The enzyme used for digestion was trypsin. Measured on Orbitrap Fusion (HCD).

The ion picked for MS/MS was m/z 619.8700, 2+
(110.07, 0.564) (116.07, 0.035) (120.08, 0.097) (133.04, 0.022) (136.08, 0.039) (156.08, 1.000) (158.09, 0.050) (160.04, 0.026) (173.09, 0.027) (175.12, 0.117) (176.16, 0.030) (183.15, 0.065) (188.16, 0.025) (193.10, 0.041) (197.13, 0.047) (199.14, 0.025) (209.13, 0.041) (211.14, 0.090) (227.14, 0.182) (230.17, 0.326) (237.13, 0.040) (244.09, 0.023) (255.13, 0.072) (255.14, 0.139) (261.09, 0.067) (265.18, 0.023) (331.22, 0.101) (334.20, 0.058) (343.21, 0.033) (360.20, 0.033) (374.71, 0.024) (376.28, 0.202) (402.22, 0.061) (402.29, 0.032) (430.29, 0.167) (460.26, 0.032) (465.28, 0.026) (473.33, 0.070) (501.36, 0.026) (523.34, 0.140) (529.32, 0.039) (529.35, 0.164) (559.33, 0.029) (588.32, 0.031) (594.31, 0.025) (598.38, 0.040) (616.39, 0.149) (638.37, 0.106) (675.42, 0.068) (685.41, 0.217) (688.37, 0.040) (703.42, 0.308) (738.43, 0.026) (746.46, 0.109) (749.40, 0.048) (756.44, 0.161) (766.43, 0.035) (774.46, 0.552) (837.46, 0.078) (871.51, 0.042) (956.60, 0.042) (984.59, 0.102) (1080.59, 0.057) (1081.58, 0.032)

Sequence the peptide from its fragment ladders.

The precursor sits at m/z 619.8700 with charge 2+, so the neutral mass is 1237.725 Da.

The y-ion series, read from the C-terminus, with a start of 19.018 (water plus a proton):
y1 156.08: +137.06 = H
y2 255.14: +99.06 = V
y4 465.28: +210.14 = possibly L/I + P
Gap from the last y ion to MH+: 773.45 = an open gap

b-ion ladder, read starting at the N-terminus, from a single proton (1.007):
b1 331.22: +330.21 = T with the terminal +229.16
b2 430.29: +99.07 = V
b3 529.35: +99.06 = V
b4 616.39: +87.04 = S
b5 703.42: +87.03 = S
b6 774.46: +71.04 = A
b7 871.51: +97.05 = P
b8 984.59: +113.08 = L/I
End of the b ladder to MH+ - H2O: 236.13 = possibly H + V

Spectrum assigned to [TMT6plex]-TVVSSAPLVH (calc. 1237.723 Da). Note that the steps do not separate L from I.

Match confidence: confident
Marked peaks: 110.07 (immonium H), 156.08 (y(1)), 183.15 (int(PL-CO)), 199.14 (int(VV)), 211.14 (int(PL)), 230.17 (tag ion), 237.13 (y(2)-H2O), 255.14 (y(2)), 331.22 (b(1)), 402.29 (a(2)), 430.29 (b(2)), 465.28 (y(4)), 501.36 (a(3)), 529.35 (b(3)), 598.38 (b(4)-H2O), 616.39 (b(4)), 675.42 (a(5)), 685.41 (b(5)-H2O), 703.42 (b(5)), 746.46 (a(6)), 756.44 (b(6)-H2O), 774.46 (b(6)), 871.51 (b(7)), 956.60 (a(8)), 984.59 (b(8))